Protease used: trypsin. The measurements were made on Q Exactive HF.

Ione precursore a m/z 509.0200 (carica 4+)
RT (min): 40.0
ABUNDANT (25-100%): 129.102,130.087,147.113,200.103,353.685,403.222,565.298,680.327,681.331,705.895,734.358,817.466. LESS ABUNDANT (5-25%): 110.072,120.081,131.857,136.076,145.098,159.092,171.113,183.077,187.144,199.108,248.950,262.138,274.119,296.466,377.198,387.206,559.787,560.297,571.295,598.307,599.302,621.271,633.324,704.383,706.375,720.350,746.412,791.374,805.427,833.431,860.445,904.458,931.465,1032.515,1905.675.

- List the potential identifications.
  IWRDYVAPTANLDQKDK
Assignment confidence: 90%

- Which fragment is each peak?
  [(147.113, "y1"), (262.138, "y2"), (633.324, "y5"), (746.412, "y6"), (860.445, "y7"), (1032.515, "y9"), (565.298, "y10(2+)"), (377.198, "y10(3+)"), (571.295, "b4"), (734.358, "b5"), (833.431, "b6"), (904.458, "b7"), (129.102, "y1-H2O"), (130.087, "y1-NH3"), (136.076, "immonium Y"), (159.092, "immonium W")]

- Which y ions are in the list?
  y1, y2, y5, y6, y7, y9 and y10.

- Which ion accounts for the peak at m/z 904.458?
  Assignment for m/z 904.458: b7, i.e. the first 7 residues (IWRDYVA), charge 1+.

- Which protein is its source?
  Staphylococcal nuclease domain-containing protein 1 (SND1, Q7KZF4), residues 325 to 341.